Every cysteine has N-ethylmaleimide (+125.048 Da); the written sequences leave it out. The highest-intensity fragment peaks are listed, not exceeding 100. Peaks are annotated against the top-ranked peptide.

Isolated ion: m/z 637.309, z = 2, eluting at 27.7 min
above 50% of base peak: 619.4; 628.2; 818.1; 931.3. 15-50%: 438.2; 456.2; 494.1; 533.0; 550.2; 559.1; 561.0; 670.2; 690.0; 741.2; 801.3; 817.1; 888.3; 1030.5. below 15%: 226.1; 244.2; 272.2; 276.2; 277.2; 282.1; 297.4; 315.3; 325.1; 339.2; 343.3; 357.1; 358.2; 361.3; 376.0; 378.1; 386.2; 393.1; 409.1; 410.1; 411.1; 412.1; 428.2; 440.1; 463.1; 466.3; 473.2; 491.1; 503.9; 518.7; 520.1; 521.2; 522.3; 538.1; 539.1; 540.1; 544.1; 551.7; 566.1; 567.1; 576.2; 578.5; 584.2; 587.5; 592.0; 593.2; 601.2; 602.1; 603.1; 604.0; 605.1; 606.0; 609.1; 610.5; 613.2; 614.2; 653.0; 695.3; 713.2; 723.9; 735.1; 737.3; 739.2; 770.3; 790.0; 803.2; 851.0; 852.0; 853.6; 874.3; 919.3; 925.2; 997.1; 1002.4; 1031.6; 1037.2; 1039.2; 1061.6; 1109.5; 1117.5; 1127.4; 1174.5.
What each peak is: {"y2 +EK": 276.2, "y3 +C": 503.9, "y4 +G": 561.0, "y5 +E": 690.0, "y6 +Q": 818.1, "y7 +L": 931.3, "y7++": 466.3, "y8 +V": 1030.5, "y9 +S": 1117.5, "y9++": 559.1, "y10 +G": 1174.5, "b3 +VGS": 244.2, "b5 +VL": 456.2, "b6 +Q": 584.2, "b7 +E": 713.2, "b8 +G": 770.3, "b10 +CE": 1127.4, "y4-NH3": 544.1, "y6-NH3": 801.3, "b3-H2O": 226.1, "b4-H2O": 325.1, "b5-H2O": 438.2, "b6-H2O": 566.1, "b7-H2O": 695.3, "b10-H2O": 1109.5, "p-H2O++": 628.2, "y8 isotope": 1031.6}
Best match: VGSVLQEGCEK, confident
Modified residues: only the fixed ones
Bond coverage: 10 of 10
From protein: Succinate dehydrogenase [ubiquinone] flavoprotein subunit, mitochondrial (Sdha, Q8K2B3)

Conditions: Cleaved with trypsin. MS2 spectra: CID, acquired on Orbitrap Fusion Lumos. Fragment masses are of low resolution, good to about 0.5 m/z.